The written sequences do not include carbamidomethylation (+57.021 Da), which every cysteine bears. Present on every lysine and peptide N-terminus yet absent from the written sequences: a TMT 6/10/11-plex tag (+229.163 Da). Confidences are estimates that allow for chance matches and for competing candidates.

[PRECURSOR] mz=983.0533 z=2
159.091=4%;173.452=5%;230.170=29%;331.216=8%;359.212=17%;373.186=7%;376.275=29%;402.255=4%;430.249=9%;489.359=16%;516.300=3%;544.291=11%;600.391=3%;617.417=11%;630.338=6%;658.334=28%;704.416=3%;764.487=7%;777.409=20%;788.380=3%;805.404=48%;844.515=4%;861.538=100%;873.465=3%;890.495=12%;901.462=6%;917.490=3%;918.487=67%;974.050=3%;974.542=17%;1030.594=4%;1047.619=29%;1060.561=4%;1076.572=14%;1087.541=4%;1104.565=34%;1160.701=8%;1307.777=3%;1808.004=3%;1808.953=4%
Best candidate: EANNFLWPFQLK - 99%
Modifications: only the fixed ones
Formula: C89[13C]8H143N19[15N]2O22
Intensity explained: 96%
Peak labels: {"159.091": "imm W", "230.170": "tag ion", "331.216": "a1", "359.212": "b1", "373.186": "int(PFQ)", "376.275": "y1", "402.255": "a2", "430.249": "b2", "489.359": "y2", "516.300": "a3", "544.291": "b3", "600.391": "y3-NH3", "617.417": "y3", "630.338": "a4", "658.334": "b4", "764.487": "y4", "777.409": "a5", "788.380": "b5-NH3", "805.404": "b5", "844.515": "y5-NH3", "861.538": "y5", "890.495": "a6", "901.462": "b6-NH3", "918.487": "b6", "974.050": "prec-H2O 2+", "974.542": "prec-NH3 2+", "1030.594": "y6-NH3", "1047.619": "y6", "1076.572": "a7", "1087.541": "b7-NH3", "1104.565": "b7", "1160.701": "y7", "1307.777": "y8"}

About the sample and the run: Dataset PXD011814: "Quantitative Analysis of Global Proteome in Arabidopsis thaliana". This sample is of Arabidopsis thaliana origin. Sample details: material: seedling. Proteolysis: trypsin. The measurements used Q Exactive as the mass spectrometer and HCD for fragmentation.